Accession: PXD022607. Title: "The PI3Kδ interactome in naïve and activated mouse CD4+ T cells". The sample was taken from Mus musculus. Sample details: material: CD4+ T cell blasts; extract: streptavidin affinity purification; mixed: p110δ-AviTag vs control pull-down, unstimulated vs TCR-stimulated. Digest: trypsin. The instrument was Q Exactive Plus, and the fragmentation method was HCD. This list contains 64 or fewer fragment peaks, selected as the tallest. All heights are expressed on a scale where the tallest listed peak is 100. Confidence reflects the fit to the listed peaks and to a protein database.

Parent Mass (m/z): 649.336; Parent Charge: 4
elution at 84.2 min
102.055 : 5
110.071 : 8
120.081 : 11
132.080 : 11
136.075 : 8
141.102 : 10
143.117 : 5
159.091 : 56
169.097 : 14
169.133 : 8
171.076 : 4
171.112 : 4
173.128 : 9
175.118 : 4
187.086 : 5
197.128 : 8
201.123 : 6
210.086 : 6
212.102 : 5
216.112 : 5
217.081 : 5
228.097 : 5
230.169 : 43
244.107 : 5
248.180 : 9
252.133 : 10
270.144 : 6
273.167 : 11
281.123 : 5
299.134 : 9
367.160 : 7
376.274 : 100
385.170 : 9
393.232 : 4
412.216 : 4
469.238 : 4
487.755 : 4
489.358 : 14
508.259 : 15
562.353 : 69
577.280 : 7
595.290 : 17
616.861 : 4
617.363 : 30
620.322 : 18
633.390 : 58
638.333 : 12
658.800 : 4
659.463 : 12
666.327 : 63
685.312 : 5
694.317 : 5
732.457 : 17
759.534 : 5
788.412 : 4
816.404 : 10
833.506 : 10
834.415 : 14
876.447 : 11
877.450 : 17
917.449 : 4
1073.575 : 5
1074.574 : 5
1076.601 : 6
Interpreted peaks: Y immonium = 136.075; internal-AP-CO = 141.102; internal-LG-CO = 143.117; W immonium = 159.091; internal-AP = 169.097; internal-LG = 171.112; internal-TV-CO = 173.128; internal-TV = 201.123; internal-S(-18.01)GT-H2O = 210.086; internal-GW-CO = 216.112; internal-TD = 217.081; internal-S(-18.01)GT = 228.097; tag ion = 230.169; internal-GW = 244.107; internal-PAT-H2O = 252.133; internal-PAT = 270.144; y2-NH3^2 = 273.167; internal-S(-18.01)GTA = 299.134; y1 = 376.274; internal-PATD = 385.170; b1 = 393.232; b2 = 508.259; y2 = 562.353; b3-H2O = 577.280; b3 = 595.290; y3 = 633.390; a4 = 638.333; b4 = 666.327; y4 = 732.457; b6-H2O = 816.404; y5 = 833.506; b6 = 834.415; b7-H2O = 917.449; y7 = 1076.601
Top hit: (+229.16)-YDSAPATDGS(-18.01)GTALGWTVAWK(+229.16) (prob. 0.30); else (+229.16)-YDSAPAT(-18.01)DGSGTALGWTVAWK(+229.16) (prob. 0.30); else (+229.16)-YDSAPATDGSGT(-18.01)ALGWTVAWK(+229.16) (prob. 0.20); else (+229.16)-YDSAPATD(-18.01)GSGTALGWTVAWK(+229.16) (prob. 0.10)
Taxon: Streptomyces avidinii